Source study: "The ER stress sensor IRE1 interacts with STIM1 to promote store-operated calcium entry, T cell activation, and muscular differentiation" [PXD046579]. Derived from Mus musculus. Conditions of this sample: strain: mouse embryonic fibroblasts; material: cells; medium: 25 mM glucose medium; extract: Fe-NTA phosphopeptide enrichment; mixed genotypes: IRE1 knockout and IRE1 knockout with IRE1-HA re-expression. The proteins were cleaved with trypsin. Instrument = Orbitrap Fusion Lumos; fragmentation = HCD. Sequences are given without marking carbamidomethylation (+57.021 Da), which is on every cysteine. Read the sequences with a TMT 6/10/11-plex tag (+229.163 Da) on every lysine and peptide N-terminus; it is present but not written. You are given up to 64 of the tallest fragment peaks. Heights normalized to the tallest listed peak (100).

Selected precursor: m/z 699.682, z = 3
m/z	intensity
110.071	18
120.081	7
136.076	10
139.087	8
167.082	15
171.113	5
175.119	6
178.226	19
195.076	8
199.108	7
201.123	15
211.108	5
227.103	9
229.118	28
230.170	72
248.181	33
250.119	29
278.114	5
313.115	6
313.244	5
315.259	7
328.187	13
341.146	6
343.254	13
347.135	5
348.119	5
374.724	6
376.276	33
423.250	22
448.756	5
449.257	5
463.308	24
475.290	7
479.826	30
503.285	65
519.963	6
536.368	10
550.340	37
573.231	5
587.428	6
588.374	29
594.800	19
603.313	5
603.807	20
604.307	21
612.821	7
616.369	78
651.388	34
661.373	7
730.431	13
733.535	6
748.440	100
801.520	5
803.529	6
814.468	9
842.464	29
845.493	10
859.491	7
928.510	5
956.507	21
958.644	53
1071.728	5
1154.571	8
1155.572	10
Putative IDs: {"LCLPENES(ph)PPTSSK": "99%"}
Molecular formula: C81[13C]8H148N19[15N]2O32PS
Calculated mass: 2096.0267 Da
Cleavages seen: 11 of 13
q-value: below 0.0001
Protein match: Rho GTPase-activating protein 12 (Arhgap12, Q8C0D4)
Taxon: Mus musculus
Neutral mass: 2096.024 Da
Order not shown by the fragments: P4-E5, E7-S8
Ion assignments: 376.276 [y1], 463.308 [y2], 550.340 [y3], 651.388 [y4], 748.440 [y5], 374.724 [y5^2], 845.493 [y6], 423.250 [y6^2], 343.254 [b1], 503.285 [b2], 616.369 [b3], 842.464 [b5], 956.507 [b6], 730.431 [y5-H2O], 1154.571 [b8-H3PO4], 315.259 [a1], 475.290 [a2], 588.374 [a3], 814.468 [a5], 928.510 [a6], 171.113 [int PT-CO], 199.108 [int PT], 227.103 [int PE], 341.146 [int PEN], 230.170 [cleaved tag], 1155.572 [b8-H3PO4 iso1]